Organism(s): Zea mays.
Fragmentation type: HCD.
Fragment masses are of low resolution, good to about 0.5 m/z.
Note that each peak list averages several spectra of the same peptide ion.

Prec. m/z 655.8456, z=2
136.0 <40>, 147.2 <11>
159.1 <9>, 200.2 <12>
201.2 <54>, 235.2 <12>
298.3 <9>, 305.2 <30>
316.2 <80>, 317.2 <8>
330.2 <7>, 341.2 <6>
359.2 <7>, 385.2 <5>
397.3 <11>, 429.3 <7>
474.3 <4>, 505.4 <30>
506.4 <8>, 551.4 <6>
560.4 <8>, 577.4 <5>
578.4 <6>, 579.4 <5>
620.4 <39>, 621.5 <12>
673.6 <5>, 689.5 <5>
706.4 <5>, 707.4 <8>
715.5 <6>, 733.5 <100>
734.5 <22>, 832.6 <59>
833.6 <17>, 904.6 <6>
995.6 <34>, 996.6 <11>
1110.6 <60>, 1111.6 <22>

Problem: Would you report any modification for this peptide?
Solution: No, none to report.

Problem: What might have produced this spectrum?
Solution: SLDYVIDTVSAK, near certain

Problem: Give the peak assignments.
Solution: 147.2 -> y1, 305.2 -> y3, 505.4 -> y5, 620.4 -> y6, 733.5 -> y7, 832.6 -> y8, 995.6 -> y9, 1110.6 -> y10, 201.2 -> b2, 316.2 -> b3, 578.4 -> b5, 200.2 -> y2-18, 715.5 -> y7-18, 298.3 -> b3-18, 560.4 -> b5-18, 136.0 -> Y immonium, 506.4 -> y5 M+1, 621.5 -> y6 M+1, 734.5 -> y7 M+1, 833.6 -> y8 M+1, 996.6 -> y9 M+1, 1111.6 -> y10 M+1